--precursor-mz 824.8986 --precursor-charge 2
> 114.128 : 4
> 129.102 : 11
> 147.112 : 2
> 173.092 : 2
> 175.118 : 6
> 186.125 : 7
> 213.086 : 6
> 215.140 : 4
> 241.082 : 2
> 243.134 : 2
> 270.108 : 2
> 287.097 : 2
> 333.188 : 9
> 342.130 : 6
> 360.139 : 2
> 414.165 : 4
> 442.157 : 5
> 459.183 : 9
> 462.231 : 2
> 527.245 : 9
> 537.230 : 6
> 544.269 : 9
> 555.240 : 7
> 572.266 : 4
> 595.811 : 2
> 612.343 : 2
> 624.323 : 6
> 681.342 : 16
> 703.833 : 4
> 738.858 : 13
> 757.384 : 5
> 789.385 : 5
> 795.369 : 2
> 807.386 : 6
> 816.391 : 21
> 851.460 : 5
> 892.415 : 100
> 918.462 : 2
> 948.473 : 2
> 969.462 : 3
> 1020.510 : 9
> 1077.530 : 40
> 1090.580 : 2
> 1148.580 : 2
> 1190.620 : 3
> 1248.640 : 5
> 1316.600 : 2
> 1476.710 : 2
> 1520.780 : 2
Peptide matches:
- ATDNGLGKPDFAEASR (very strong, 99%)
Elemental formula: C69H109N21O26
Cleavages seen: 13 of 15
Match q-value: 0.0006
Species: Mus musculus
Interpreted peaks: 175.118 -> y1; 333.188 -> y3; 462.231 -> y4; 795.369 -> y7; 892.415 -> y8; 1020.510 -> y9; 1077.530 -> y10; 1190.620 -> y11; 595.811 -> y11(2+); 624.323 -> y12(2+); 681.342 -> y13(2+); 1476.710 -> y14; 738.858 -> y14(2+); 789.385 -> y15(2+); 173.092 -> b2; 459.183 -> b5; 572.266 -> b6; 757.384 -> b8; 969.462 -> b10; 1316.600 -> b13; 270.108 -> b3-H2O; 442.157 -> b5-NH3; 555.240 -> b6-NH3; 544.269 -> a6; 816.391 -> precursor-NH3(2+); 186.125 -> internal-GK; 213.086 -> internal-PD; 287.097 -> internal-DNG

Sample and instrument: The sample under study is from Mus musculus. Recorded for this sample: material: brain. Digestion: trypsin. For these measurements the instrument was Q Exactive.